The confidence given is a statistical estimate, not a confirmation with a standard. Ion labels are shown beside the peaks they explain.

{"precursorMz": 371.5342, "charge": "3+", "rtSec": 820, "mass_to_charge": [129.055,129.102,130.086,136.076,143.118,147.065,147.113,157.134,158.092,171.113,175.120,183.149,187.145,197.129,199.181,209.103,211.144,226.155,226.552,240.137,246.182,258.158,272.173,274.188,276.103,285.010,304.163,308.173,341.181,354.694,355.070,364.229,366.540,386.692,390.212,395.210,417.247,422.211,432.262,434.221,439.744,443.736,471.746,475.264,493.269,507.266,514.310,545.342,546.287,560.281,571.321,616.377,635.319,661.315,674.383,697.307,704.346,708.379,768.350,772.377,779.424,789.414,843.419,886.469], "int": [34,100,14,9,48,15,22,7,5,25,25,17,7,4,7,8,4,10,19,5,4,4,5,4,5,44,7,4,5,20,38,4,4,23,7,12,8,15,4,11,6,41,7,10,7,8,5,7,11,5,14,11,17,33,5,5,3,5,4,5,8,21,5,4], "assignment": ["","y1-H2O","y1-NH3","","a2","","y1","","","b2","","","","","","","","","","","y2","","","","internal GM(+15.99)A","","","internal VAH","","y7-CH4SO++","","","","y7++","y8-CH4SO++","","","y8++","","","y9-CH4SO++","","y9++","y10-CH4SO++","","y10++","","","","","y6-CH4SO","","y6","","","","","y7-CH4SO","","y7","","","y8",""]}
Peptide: VAVAHGM(+15.99)ANVK (confidence 99%)
Chemical formula: C47H81N15O14S
Theoretical neutral mass: 1111.5808 Da
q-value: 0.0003
Protein match: 4Fe-4S dicluster domain-containing protein (CBS1_09600, A0ABX5QU33)
Location: 469-479
Measured neutral mass: 1111.581 Da
Residues the ladder does not order: G6-N9
Further peaks fit a co-eluting peptide: KVPKDEIER (3+), giving 175.120 y1 | 304.163 y2 | 417.247 y3 | 546.287 y4 | 661.315 y5 | 789.414 y6 | 886.469 y7

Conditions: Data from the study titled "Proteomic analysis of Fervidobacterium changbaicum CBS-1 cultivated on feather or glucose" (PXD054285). The sample comes from Fervidobacterium changbaicum. Bead-beating protein extraction, short SDS-PAGE migration, single band excision, cysteine alkylation, trypsin digestion; Exploris 480 data-dependent acquisition, label-free spectral counting. Digest: trypsin. Analysis was carried out on Orbitrap Exploris 480.